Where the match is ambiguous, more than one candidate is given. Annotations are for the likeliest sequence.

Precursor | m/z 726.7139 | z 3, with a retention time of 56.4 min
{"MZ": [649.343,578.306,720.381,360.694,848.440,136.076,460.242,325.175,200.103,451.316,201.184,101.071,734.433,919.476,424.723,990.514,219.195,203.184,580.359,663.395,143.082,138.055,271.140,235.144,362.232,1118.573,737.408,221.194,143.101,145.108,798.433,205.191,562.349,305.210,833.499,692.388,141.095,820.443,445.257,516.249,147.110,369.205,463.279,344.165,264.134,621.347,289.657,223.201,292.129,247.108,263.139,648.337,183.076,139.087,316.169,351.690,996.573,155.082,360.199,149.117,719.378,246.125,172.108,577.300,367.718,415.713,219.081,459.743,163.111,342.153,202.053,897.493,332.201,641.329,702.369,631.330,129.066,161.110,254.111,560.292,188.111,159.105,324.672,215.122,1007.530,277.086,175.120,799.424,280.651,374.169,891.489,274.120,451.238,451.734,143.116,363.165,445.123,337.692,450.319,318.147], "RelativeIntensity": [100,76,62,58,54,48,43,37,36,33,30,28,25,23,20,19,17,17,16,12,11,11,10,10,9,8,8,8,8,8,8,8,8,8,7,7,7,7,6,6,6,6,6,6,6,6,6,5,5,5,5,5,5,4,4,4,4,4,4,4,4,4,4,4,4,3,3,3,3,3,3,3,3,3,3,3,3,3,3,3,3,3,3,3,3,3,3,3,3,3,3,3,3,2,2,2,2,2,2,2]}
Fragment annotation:
- 101.071: imm Q
- 136.076: imm Y
- 143.082: int. AA
- 172.108: int. AQ-CO
- 200.103: int. AQ
- 219.081: int. AM[+15.9949]
- 235.144: int. YV-CO
- 263.139: int. YV
- 264.134: int. QY-CO
- 271.140: int. AAQ
- 277.086: int. M[+15.9949]E
- 292.129: int. QY
- 305.210: tag ion
- 318.147: int. VAM[+15.9949]
- 362.232: b(1)+
- 363.165: int. AQY
- 451.316: y(1)+
- 463.279: b(2)+
- 560.292: b(3)-H2O+
- 562.349: y(2)-H2O+
- 578.306: b(3)+
- 580.359: y(2)+
- 621.347: a(4)+
- 631.330: b(4)-H2O+
- 649.343: b(4)+
- 663.395: y(3)-CH4SO+
- 692.388: a(5)+
- 702.369: b(5)-H2O+
- 720.381: b(5)+
- 734.433: y(4)-CH4SO+
- 798.433: y(4)+
- 799.424: y(4)+ isotope
- 820.443: a(6)+
- 833.499: y(5)-CH4SO+
- 848.440: b(6)+
- 891.489: a(7)+
- 897.493: y(5)+
- 919.476: b(7)+
- 990.514: b(8)+
- 996.573: y(6)-CH4SO+
- 1118.573: b(9)+
Peptide: [+304.2054]-GTDAAQAAQYVAM[+15.9949]EK[+304.2054] (confidence 0.99)
PTMs: an iTRAQ 8-plex tag on the N-terminus, oxidation on M13 and an iTRAQ 8-plex tag on K15
Molecular formula: C79[13C]14H152N24[15N]2O31S
Calculated monoisotopic mass: 2177.1248 Da
Error: -2.3 ppm
Share of listed intensity explained: 61%
Bond coverage: 13 of 14
Residues the ladder does not order: A12-M13

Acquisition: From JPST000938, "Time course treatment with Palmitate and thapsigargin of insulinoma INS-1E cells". Sampled organism(s): Rattus rattus. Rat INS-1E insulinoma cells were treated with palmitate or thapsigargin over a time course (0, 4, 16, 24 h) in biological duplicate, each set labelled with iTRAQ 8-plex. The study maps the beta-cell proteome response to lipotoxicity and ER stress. The sample: material: INS-1E insulinoma cells; strain: INS-1E. Peptides were produced with trypsin as the protease. These are HCD spectra acquired on LTQ Orbitrap Velos.